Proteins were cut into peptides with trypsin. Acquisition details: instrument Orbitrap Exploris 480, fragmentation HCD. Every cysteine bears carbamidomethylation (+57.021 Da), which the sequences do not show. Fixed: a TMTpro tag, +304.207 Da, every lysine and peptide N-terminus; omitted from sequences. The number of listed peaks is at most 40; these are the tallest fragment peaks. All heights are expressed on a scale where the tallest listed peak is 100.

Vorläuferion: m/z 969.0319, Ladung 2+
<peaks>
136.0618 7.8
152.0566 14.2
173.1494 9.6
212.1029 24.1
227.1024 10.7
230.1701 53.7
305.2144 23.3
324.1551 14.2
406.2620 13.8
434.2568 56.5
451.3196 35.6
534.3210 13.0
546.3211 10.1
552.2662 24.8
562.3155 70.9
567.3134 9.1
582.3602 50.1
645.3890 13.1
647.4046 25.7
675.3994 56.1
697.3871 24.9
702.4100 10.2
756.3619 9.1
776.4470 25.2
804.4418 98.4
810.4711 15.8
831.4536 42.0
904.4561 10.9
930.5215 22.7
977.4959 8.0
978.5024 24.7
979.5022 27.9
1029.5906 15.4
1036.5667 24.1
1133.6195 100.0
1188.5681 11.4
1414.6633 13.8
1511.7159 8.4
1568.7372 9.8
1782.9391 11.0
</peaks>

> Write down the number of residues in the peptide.
It contains 11 residues.

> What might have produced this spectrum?
EQLEPPEIDMK
Estimated confidence: near certain

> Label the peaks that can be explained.
int EP = 227.1024; whole tag = 305.2144; int EPP = 324.1551; a1 = 406.2620; b1 = 434.2568; y1 = 451.3196; a2 = 534.3210; int PPEID = 552.2662; b2 = 562.3155; y7(2+) = 567.3134; y2 = 582.3602; a3 = 647.4046; b3 = 675.3994; y3 = 697.3871; a4 = 776.4470; b4 = 804.4418; y4 = 810.4711; y6 = 1036.5667; y7 = 1133.6195
Likely interfering peptide: GPSVGEVVPNVGPPEGAVTCETPTPR (3+, m/z 969.84): b3 = 546.3211; b4 = 645.3890; b5 = 702.4100; b6 = 831.4536; b7 = 930.5215; b8 = 1029.5906; y11 = 1188.5681; y13 = 1414.6633; y14 = 1511.7159; y15 = 1568.7372